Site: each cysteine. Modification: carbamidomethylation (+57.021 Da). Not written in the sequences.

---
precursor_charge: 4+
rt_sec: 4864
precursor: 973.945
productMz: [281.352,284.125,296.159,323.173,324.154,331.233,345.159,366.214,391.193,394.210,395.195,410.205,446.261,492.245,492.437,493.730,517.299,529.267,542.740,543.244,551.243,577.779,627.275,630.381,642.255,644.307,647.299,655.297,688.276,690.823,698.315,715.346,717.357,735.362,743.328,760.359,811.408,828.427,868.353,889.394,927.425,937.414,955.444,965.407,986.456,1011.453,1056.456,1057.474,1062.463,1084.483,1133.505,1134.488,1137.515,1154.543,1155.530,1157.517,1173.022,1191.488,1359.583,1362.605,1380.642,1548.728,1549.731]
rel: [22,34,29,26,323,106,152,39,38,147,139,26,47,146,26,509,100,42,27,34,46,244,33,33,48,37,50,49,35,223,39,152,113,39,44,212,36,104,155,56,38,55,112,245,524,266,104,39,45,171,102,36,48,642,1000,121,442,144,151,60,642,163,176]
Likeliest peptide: VPAPESTASDEAPGAPAPPEPPESCAPEPAPEGPSQSER (90%)
Chemical formula: C164H250N44O64S
Calculated mass: 3891.7381 Da
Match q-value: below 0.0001
Source protein: Matrix-remodeling-associated protein 7 (Mxra7, Q9CZH7)
Residues: 34-72
Taxon: Mus musculus
Residues the ladder does not order: V1-D10, P13-A15, P16-A17, P18-E20, P21-A26, P27-E28, G33-Q36, S37-R39
Matched peaks:
| m/z | ion |
|---|---|
| 391.19 | y3 |
| 760.36 | y7 |
| 889.39 | y8 |
| 986.46 | y9 |
| 493.73 | y9^2 |
| 1057.47 | y10 |
| 1154.54 | y11 |
| 577.78 | y11^2 |
| 690.82 | y13^2 |
| 1011.45 | y19^2 |
| 1173.02 | y22^2 |
| 955.44 | b10 |
| 1084.48 | b11 |
| 1155.53 | b12 |
| 1380.64 | b15 |
| 1548.73 | b17 |
| 743.33 | y7-NH3 |
| 735.36 | b8-H2O |
| 937.41 | b10-H2O |
| 1137.52 | b12-H2O |
| 1362.61 | b15-H2O |
| 284.13 | int PEG |
| 323.17 | int PGAP |
| 324.15 | int PPE |
| 394.21 | int PGAPA |
| 395.20 | int PAPE |
| 492.25 | int PAPPE |
| 642.26 | int PPESCA |
| 1549.73 | b17 iso1 |

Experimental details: The biological source of the sample is Mus musculus. Experimental condition: strain: LLCsr; tumor type: lung cancer; extract: membrane-enriched fraction. For digestion, trypsin was used. MS/MS on Q Exactive, fragmentation by HCD.